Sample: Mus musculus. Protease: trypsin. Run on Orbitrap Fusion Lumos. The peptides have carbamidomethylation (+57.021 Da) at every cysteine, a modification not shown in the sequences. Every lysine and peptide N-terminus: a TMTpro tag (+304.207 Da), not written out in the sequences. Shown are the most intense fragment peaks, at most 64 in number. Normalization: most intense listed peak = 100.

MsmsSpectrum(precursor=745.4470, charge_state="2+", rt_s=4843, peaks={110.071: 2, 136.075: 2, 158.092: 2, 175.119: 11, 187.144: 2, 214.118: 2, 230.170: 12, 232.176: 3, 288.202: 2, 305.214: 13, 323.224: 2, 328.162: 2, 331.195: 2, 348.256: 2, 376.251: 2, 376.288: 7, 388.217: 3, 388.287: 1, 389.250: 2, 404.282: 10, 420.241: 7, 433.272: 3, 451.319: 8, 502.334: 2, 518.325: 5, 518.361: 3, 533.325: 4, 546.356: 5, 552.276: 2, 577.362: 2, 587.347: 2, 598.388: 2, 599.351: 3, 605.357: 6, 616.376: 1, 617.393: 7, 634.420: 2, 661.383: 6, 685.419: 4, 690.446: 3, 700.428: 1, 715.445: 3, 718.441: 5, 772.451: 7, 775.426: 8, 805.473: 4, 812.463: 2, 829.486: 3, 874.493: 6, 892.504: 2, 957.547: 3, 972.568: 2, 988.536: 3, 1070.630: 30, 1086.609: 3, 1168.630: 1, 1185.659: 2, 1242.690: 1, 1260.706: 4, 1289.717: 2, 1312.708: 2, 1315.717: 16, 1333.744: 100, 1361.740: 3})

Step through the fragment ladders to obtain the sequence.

The precursor has m/z 745.4470 and charge 2+, which gives a neutral mass of 1488.879 Da.

y-ion series, C-terminus onward, starting at 19.018 (water plus a proton):
y1 451.319: +432.301 = K(+304.21)
y2 598.388: +147.069 = F
y3 685.419: +87.031 = S
y4 772.451: +87.032 = S
y6 972.568: +200.117 = a gap, perhaps L/I + S, or T + V
y7 1086.609: +114.041 = N
Spacing between the final y ion and MH+: 403.28 = V with the terminal +304.21

b ladder, read from the N-terminal end, beginning with a proton (1.007):
b1 404.282: +403.275 = V with the terminal +304.21
b2 518.325: +114.043 = N
b3 605.357: +87.032 = S
b4 718.441: +113.084 = L/I
b5 805.473: +87.032 = S
b6 892.504: +87.031 = S
Subtract the last b ion from the whole peptide (MH+, less water): 579.37 = a gap, perhaps F + K(+304.21)

For the matched peptide, VNSLSSFK, the calculated mass is 1488.880 Da. The ladders do not distinguish L from I.

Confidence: high
Interpreted peaks: cleaved tag = 305.214; b1 = 404.282; y1 = 451.319; a1 = 376.288; y4 = 772.451; b3 = 605.357; b6-H2O = 874.493; b2 = 518.325; b4 = 718.441; b5 = 805.473; y3 = 685.419; y7 = 1086.609; a4 = 690.446; a3 = 577.362; y2 = 598.388; y6 = 972.568; b3-H2O = 587.347; b6 = 892.504; b4-H2O = 700.428
Looks chimeric with: DLQNVNITLR (2+), giving y1 = 175.119; y2 = 288.202; y3 = 389.250; y4 = 502.334; b2 = 533.325; y5 = 616.376; b3 = 661.383; y6 = 715.445; b4 = 775.426; y7 = 829.486; y8 = 957.547; b6 = 988.536; y9 = 1070.630